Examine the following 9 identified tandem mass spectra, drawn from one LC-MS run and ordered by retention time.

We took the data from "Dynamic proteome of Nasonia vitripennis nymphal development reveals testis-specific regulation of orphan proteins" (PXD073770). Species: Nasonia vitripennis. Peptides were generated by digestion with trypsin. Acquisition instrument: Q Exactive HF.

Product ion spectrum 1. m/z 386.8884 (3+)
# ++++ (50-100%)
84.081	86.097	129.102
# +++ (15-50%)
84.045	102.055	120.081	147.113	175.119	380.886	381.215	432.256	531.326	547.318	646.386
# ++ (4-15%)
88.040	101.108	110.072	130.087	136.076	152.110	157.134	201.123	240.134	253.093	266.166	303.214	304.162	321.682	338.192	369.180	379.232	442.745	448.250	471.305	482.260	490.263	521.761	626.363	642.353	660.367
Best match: QKELEVERK
Certainty: 0.99
Interpreted peaks: 84.045 is imm(E-H2O), 84.081 is imm(K-NH3), 86.097 is imm(L/I), 101.108 is imm(K), 102.055 is imm(E), 120.081 is b2-H2O^2, 129.102 is y1-H2O, 130.087 is y1-NH3, 147.113 is y1, 152.110 is y2^2, 240.134 is b2-NH3, 266.166 is y4^2, 303.214 is y2, 321.682 is y5-H2O^2, 369.180 is b3-NH3, 380.886 is precursor-H2O^3, 381.215 is precursor-NH3^3, 432.256 is y3, 442.745 is y7-H2O^2, 482.260 is b4-NH3, 531.326 is y4, 642.353 is y5-H2O, 660.367 is y5

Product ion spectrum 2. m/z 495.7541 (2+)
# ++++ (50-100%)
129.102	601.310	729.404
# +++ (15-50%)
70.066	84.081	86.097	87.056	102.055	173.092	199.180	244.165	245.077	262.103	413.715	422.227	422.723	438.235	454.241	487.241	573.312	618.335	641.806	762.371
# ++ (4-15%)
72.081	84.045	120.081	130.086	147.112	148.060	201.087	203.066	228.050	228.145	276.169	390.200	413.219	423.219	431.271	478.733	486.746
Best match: RAPEFKNE
Certainty: 0.99
Interpreted peaks: 70.066 is imm(P), 84.045 is imm(E-H2O), 84.081 is imm(K-NH3), 87.056 is imm(N), 102.055 is imm(E), 120.081 is imm(F), 148.060 is y1, 228.145 is b2, 245.077 is y2-NH3, 262.103 is y2, 276.169 is internal FK, 390.200 is y3, 413.219 is b7-H2O^2, 413.715 is b7-NH3^2, 422.227 is b7^2, 454.241 is b4, 486.746 is precursor-H2O^2, 487.241 is precursor-NH3^2, 573.312 is a5, 601.310 is b5, 729.404 is b6

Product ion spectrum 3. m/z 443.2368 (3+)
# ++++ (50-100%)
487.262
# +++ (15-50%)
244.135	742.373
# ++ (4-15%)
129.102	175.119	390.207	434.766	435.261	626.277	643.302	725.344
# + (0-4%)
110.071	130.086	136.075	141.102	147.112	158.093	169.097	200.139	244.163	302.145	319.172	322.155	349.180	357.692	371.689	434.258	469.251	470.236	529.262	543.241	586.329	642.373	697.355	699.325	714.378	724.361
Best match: AKEEANVVPAGSR
Certainty: 0.98
Interpreted peaks: 141.102 is internal PA-CO, 158.093 is y1-NH3, 169.097 is internal PA, 175.119 is y1, 200.139 is b2, 244.135 is y5^2, 302.145 is y3-NH3, 319.172 is y3, 322.155 is b6^2, 371.689 is b7^2, 390.207 is y4, 469.251 is y5-H2O, 470.236 is y5-NH3, 487.262 is y5, 529.262 is b5, 586.329 is y6, 626.277 is b6-NH3, 643.302 is b6, 714.378 is a7, 724.361 is b7-H2O, 725.344 is b7-NH3, 742.373 is b7

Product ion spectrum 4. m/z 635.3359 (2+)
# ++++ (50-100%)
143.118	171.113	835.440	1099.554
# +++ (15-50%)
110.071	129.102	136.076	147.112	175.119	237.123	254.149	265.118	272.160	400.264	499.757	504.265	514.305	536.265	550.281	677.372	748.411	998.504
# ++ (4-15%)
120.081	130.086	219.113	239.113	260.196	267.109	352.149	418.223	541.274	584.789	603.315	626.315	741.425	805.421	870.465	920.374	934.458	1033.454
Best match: AVTYSAYNPKR
Certainty: 0.99
Interpreted peaks: 136.076 is imm(Y), 143.118 is a2, 171.113 is b2, 175.119 is y1, 237.123 is internal TY-CO, 254.149 is b3-H2O, 265.118 is internal TY, 272.160 is b3, 352.149 is internal TYS, 400.264 is y3, 418.223 is y7^2, 499.757 is y8^2, 514.305 is y4, 541.274 is y9-H2O^2, 550.281 is y9^2, 677.372 is y5, 748.411 is y6, 835.440 is y7, 998.504 is y8, 1099.554 is y9

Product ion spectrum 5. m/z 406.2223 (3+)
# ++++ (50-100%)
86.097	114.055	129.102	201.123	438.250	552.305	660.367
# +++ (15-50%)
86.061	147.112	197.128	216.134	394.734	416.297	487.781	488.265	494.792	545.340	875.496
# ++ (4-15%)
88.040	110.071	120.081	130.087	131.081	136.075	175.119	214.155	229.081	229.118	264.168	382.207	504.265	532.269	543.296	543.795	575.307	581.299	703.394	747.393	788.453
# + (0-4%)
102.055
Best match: [Acetyl]-ADISKDELRK
Certainty: 0.99
Interpreted peaks: 86.061 is a1, 86.097 is imm(L/I), 88.040 is imm(D), 102.055 is imm(E), 114.055 is b1, 129.102 is y1-H2O, 130.087 is y1-NH3, 147.112 is y1, 201.123 is internal IS, 216.134 is internal SK, 229.081 is b2, 229.118 is internal DI, 264.168 is y4-H2O^2, 394.734 is y6^2, 416.297 is y3, 438.250 is y7^2, 494.792 is y8^2, 543.296 is y9-H2O^2, 543.795 is y9-NH3^2, 545.340 is y4, 552.305 is y9^2, 660.367 is y5, 875.496 is y7

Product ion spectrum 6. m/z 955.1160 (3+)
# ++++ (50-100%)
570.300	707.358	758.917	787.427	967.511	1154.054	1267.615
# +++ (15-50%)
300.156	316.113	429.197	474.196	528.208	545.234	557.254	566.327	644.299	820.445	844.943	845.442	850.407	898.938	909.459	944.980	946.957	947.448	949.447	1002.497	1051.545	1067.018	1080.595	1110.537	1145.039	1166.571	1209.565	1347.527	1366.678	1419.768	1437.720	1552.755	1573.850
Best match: IGEEQSSEDAEDGPPELLFIHGGHTAK
Certainty: 0.99
Interpreted peaks: 300.156 is b3, 316.113 is internal GEE, 429.197 is b4, 557.254 is b5, 570.300 is y6, 707.358 is y7, 758.917 is y14^2, 787.427 is y15^2, 820.445 is y8, 844.943 is y16^2, 845.442 is y16^2 13C, 909.459 is y17^2, 944.980 is y18^2, 949.447 is precursor-NH3^3, 967.511 is y9, 1002.497 is y19^2, 1067.018 is y20^2, 1080.595 is y10, 1110.537 is y21^2, 1145.039 is y22-H2O^2, 1154.054 is y22^2, 1209.565 is y23-NH3^2, 1347.527 is b13, 1419.768 is y13, 1573.850 is y15
Probably co-isolated: NPFDAVTDQELDQYKK/2 at m/z 955.96, with 474.196 is b4, 545.234 is b5, 566.327 is y4, 1051.545 is y8, 1166.571 is y9, 1267.615 is y10, 1366.678 is y11, 1437.720 is y12, 1552.755 is y13

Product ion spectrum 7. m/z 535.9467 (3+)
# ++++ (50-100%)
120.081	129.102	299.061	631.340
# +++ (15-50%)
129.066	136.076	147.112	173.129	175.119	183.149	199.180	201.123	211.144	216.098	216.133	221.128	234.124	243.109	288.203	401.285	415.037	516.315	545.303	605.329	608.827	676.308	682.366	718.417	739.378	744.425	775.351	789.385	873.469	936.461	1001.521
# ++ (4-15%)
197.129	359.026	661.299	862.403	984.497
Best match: GANFSKQELDDILR
Certainty: 0.99
Interpreted peaks: 120.081 is imm(F), 129.066 is b2, 175.119 is y1, 216.133 is internal SK, 243.109 is b3, 288.203 is y2, 401.285 is y3, 516.315 is y4, 608.827 is y10^2, 631.340 is y5, 682.366 is y11^2, 739.378 is y12^2, 744.425 is y6, 862.403 is b8, 873.469 is y7, 984.497 is y8-NH3, 1001.521 is y8

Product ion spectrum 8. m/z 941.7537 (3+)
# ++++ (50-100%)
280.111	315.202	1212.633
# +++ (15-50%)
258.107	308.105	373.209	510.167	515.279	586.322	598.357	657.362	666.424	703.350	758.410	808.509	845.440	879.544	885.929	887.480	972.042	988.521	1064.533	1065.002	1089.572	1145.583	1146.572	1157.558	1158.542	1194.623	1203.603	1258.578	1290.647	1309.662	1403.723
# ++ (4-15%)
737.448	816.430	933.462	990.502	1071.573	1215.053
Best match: C[Carbamidomethyl]FSDWDEIC[Carbamidomethyl]STLDMNTHLPKPEK
Certainty: 0.90
Interpreted peaks: 280.111 is a2, 308.105 is b2, 373.209 is y3, 510.167 is b4, 598.357 is y5, 885.929 is y15^2, 933.462 is y16-H2O^2, 1157.558 is y19^2, 1194.623 is y10, 1215.053 is y20^2, 1258.578 is y21^2, 1309.662 is y11
Probably co-isolated: AVC[Carbamidomethyl]M[Oxidation]LSNTTAIAEAWAR/2 at m/z 940.96, with 703.350 is y6, 887.480 is y8, 988.521 is y9, 1089.572 is y10, 1290.647 is y12, 1403.723 is y13

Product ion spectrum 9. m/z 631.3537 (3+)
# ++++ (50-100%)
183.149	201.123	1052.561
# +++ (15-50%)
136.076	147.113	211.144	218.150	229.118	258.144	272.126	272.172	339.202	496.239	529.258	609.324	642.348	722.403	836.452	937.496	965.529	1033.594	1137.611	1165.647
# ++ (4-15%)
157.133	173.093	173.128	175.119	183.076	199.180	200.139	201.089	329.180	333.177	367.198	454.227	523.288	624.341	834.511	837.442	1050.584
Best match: EAAISGILSLTNLIYDAK
Certainty: 0.99
Interpreted peaks: 136.076 is imm(Y), 147.113 is y1, 173.093 is a2, 183.076 is b2-H2O, 200.139 is y2-H2O, 201.089 is b2, 201.123 is y2-NH3, 218.150 is y2, 258.144 is internal ISG, 272.126 is b3, 329.180 is internal LTN, 333.177 is y3, 367.198 is b4-H2O, 454.227 is b5-H2O, 496.239 is y4, 529.258 is b6, 609.324 is y5, 624.341 is b7-H2O, 642.348 is b7, 722.403 is y6, 836.452 is y7, 937.496 is y8, 1050.584 is y9, 1137.611 is y10